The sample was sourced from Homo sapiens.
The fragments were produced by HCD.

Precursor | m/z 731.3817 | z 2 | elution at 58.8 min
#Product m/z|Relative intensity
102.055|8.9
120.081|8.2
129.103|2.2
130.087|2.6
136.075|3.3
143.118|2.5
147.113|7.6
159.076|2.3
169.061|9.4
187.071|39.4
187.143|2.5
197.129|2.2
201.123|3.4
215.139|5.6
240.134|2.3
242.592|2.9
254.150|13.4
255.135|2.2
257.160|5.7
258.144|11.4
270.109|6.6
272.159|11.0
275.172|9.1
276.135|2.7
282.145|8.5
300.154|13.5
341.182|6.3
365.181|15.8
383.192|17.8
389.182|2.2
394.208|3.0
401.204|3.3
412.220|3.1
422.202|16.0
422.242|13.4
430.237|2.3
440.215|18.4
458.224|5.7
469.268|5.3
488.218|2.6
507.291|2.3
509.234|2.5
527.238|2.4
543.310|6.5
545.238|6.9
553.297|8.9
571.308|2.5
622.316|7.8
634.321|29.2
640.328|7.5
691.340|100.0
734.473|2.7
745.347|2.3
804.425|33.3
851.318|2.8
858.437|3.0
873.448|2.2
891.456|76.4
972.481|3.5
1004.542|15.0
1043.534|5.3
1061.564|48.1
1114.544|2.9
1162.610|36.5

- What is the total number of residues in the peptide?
  Peptide length = 14 residues.

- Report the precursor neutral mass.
  From (m/z − 1.00728) × 2 we get 1460.749 Da.

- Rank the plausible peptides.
  EGLTGLSIGPDFQK, probability 0.99

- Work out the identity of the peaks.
  y6 691.34
y8 891.46
y10 1061.56
b2 187.07
y11 1162.61
y7 804.43
y5 634.32
b5-18 440.22
b4-18 383.19
y9 1004.54
b3 300.15
y3 422.24
y2-17 258.14
a3 272.16
b2-18 169.06
y2 275.17
a1 102.06
b6-18 553.30
b3-18 282.15
immonium F 120.08
y1 147.11
b7-18 640.33
GPD internal 270.11
a6 543.31
b5 458.22
y2-18 257.16
LT internal 215.14
LS internal 201.12
b4 401.20
FQ internal 276.14
PDFQ internal 488.22
y1-17 130.09
b6 571.31
LT-28 internal 187.14
a2 159.08
y1-18 129.10
LT-18 internal 197.13
y8-18 873.45

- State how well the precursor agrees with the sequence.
  Against the calculated m/z of 731.3828, the error is -1.5 ppm.

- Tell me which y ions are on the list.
  y1, y2, y3, y5, y6, y7, y8, y9, y10 and y11.

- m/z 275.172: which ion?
  Assignment for m/z 275.172: y2, i.e. the last 2 residues (QK), charge 1+.

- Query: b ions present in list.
  b2, b3, b4, b5 and b6.